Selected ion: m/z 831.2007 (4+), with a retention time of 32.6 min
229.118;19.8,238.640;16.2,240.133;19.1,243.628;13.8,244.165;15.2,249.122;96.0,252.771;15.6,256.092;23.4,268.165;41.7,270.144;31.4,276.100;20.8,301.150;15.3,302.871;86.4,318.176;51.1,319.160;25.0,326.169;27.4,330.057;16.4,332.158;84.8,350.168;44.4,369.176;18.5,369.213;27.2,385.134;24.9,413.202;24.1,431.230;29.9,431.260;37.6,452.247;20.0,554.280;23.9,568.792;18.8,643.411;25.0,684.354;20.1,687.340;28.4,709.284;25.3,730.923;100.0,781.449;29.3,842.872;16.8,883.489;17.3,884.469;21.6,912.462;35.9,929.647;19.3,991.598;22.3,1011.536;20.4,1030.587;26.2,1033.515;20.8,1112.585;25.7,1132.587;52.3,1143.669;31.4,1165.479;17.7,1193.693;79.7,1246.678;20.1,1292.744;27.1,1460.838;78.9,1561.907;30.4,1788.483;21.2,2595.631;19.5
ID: TFTVTEKPEVIDASELTPAVTTYK(cam)LVINGK
Conf.: about even
Peak labels: 229.118 = EV internal; 249.122 = b2; 268.165 = PAV internal; 270.144 = TPA internal; 301.150 = y3-NH3; 318.176 = y3; 326.169 = PEV internal; 332.158 = b3-H2O; 350.168 = b3; 369.213 = TPAV internal; 431.230 = b4-H2O; 431.260 = y4; 554.280 = PEVID internal; 643.411 = y6; 730.923 = y13²⁺; 781.449 = y14²⁺; 991.598 = y8; 1033.515 = b9; 1132.587 = b10; 1193.693 = y10; 1292.744 = y11; 1460.838 = y13; 1561.907 = y14

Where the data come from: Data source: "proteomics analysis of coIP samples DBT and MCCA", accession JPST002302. The sample was obtained from Mus musculus. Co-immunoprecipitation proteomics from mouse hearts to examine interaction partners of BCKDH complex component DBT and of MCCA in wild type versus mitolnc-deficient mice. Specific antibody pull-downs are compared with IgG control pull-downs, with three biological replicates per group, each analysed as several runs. The sample: treatment: anti-DBT antibody pull-down. Cleaved with trypsin. Setup: Q Exactive, HCD.